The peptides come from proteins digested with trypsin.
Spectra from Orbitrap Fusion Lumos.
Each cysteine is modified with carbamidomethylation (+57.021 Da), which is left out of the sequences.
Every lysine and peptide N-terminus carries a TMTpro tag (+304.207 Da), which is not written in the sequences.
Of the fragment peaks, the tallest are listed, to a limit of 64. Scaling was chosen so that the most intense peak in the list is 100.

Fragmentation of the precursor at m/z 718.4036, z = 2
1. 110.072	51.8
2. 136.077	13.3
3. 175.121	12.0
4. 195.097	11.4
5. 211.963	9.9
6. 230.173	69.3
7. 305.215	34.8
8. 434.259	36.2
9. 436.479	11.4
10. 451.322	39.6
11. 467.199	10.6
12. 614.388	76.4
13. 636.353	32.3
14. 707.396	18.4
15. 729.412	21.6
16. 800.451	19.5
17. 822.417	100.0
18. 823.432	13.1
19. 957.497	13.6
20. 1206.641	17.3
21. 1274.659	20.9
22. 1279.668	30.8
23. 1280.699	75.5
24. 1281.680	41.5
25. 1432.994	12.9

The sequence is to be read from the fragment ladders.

At charge 2+, a precursor m/z of 718.4036 gives a neutral mass of 1434.793 Da.

y series (read from the C-terminus; start 19.018, water plus a proton):
y1 451.322: +432.304 = K(+304.21)
y2 614.388: +163.066 = Y
y3 729.412: +115.024 = D
y4 800.451: +71.039 = A
From the end of the y ladder to the whole peptide (MH+): 635.35 = an unassigned stretch

In the b series, reading runs from the N-terminus and begins at a proton (1.007):
b1 434.259: +433.252 = E with the terminal +304.21
b3 636.353: +202.094 = a gap that may be A + M, or T + T (this step gives no order)
b4 707.396: +71.043 = A
b5 822.417: +115.021 = D
Gap from the last b ion to MH+ - H2O: 595.37 = a gap that may be K(+304.21) + Y (this step gives no order)

The steps fix E<gap 202.094>ADYK, where a mass stands for residues that they leave open.

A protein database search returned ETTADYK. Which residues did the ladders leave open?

202.094 Da is TT, whose residues add up to 202.095.
Total: 1434.785 Da calculated, 1434.793 Da from the precursor.

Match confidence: 99%
Labelled peaks: 136.077 -> Y immonium | 305.215 -> intact tag | 434.259 -> b1 | 451.322 -> y1 | 614.388 -> y2 | 636.353 -> b3 | 707.396 -> b4 | 729.412 -> y3 | 800.451 -> y4 | 822.417 -> b5